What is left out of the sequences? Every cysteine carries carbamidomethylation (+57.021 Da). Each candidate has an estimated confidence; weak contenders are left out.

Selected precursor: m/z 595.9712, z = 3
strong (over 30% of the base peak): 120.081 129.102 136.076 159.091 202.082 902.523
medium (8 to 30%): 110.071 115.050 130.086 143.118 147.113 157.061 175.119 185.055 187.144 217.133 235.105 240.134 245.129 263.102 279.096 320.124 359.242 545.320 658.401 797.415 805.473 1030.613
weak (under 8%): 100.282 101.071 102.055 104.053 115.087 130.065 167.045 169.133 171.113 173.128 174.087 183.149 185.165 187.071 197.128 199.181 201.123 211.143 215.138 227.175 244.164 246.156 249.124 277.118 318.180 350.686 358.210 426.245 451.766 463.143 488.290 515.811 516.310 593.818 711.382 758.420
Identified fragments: none made
Peptide: unassigned
Neutral mass: 1784.892 Da

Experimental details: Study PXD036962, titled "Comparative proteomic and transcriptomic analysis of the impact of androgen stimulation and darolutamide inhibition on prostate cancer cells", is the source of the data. organism=Homo sapiens. Sample conditions: strain: VCaP; material: prostate cancer cell line. Protease used: trypsin. Run on Q Exactive Plus, fragmented with HCD.